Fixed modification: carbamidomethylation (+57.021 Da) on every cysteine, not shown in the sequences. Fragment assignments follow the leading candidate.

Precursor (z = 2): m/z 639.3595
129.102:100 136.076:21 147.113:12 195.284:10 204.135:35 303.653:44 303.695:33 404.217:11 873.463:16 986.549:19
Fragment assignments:
y1-H2O	129.102
Imm-Y	136.076
y1	147.113
y2	204.135
y4	404.217
y8	873.463
y9	986.549
Candidate peptides: {"KYIDQLLAEGK": "secure, 99%"}
Modifications: none
Calculated mass: 1276.7027 Da
Mass error: +1.4 ppm
Intensity explained: 71%
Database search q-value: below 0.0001
Protein: Glutamate--tRNA ligase (gltX, Q8DVX9)
Taxon: Streptococcus mutans
Precursor neutral mass: 1276.704 Da

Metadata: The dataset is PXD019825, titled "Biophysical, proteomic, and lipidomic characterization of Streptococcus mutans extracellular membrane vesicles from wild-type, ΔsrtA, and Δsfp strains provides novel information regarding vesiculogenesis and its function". Species of origin: Streptococcus mutans serotype C. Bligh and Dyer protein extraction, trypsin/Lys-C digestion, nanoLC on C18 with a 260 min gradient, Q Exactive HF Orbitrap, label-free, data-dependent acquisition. Experimental condition: material: cytoplasmic membrane; medium: Terleckyj defined medium; genotype: wild type. Proteolytic enzyme: trypsin. Note that the instrument was Q Exactive HF.